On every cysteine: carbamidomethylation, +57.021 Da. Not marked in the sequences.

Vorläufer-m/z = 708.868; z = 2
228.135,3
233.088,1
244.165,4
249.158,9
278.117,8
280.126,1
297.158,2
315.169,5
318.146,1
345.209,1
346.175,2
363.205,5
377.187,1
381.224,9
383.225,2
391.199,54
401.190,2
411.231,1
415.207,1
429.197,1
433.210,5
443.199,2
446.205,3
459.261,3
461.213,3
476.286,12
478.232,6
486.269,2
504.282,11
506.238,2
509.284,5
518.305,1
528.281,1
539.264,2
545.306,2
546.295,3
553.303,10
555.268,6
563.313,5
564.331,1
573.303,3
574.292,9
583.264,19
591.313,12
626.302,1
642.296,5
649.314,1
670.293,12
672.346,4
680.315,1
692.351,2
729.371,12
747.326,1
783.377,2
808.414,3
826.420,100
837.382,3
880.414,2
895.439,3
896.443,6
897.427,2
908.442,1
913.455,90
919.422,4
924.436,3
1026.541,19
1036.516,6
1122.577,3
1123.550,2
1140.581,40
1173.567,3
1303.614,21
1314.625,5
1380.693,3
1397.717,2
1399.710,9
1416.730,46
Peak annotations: 244.165 -> y2, 381.224 -> y3, 509.284 -> y4, 672.346 -> y5, 729.371 -> y6, 826.420 -> y7, 913.455 -> y8, 1026.541 -> y9, 1140.581 -> y10, 391.199 -> b3, 504.282 -> b4, 591.313 -> b5, 908.442 -> b8, 1036.516 -> b9, 1173.567 -> b10, 895.439 -> y8-H2O, 1122.577 -> y10-H2O, 1123.550 -> y10-NH3, 486.269 -> b4-H2O, 573.303 -> b5-H2O, 574.292 -> b5-NH3, 249.158 -> a2, 363.205 -> a3, 476.286 -> a4, 1416.730 -> prec, 228.135 -> NI internal, 297.158 -> NIS-H2O internal, 315.169 -> NIS internal, 318.146 -> PGY internal, 446.205 -> PGYQ internal, 478.232 -> YNIS internal, 583.264 -> PGYQH internal, 680.315 -> PGYQHP internal
Match: LYNISPGYQHPK (prob. 99%)
Explained intensity: 76% | Backbone bonds with an ion: 9 of 11 | Protein's organism: Flavobacterium johnsoniae

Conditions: The sample was prepared from Flavobacterium johnsoniae. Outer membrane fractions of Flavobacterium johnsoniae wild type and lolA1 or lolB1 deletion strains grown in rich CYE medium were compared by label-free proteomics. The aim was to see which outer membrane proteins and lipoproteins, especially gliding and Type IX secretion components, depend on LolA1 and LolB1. Protein digestion was performed with trypsin. Source instrument: timsTOF Pro.